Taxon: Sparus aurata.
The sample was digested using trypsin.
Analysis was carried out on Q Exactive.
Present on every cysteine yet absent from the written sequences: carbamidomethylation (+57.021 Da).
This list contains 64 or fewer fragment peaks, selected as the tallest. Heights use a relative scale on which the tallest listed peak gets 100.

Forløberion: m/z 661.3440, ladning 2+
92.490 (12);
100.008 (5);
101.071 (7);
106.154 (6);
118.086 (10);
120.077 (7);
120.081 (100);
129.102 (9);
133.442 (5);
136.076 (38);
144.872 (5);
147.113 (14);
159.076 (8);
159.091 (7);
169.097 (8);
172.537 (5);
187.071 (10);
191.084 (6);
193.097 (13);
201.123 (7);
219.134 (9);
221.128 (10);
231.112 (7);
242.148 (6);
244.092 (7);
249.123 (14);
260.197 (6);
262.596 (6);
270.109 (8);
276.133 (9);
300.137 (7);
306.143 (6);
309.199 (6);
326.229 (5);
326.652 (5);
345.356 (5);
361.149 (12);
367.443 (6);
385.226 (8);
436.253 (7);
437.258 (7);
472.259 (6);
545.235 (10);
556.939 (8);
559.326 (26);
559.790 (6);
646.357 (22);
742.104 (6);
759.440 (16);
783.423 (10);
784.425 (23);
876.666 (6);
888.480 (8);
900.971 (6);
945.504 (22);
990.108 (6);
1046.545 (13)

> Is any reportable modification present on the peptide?
None to report.

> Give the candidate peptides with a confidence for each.
GAFTGEISPAMIK
Assignment confidence: 0.99

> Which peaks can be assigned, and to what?
m/z 101.07: a2
m/z 120.08: imm F
m/z 129.10: y1-H2O
m/z 147.11: y1
m/z 260.20: y2
m/z 276.13: b3
m/z 300.14: int(PAM)
m/z 306.14: int(FTG)
m/z 545.24: b6-H2O
m/z 559.33: y5
m/z 646.36: y6
m/z 759.44: y7
m/z 888.48: y8
m/z 945.50: y9
m/z 1046.55: y10

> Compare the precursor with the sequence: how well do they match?
Theory gives m/z 661.3447; the error is then -1.0 ppm.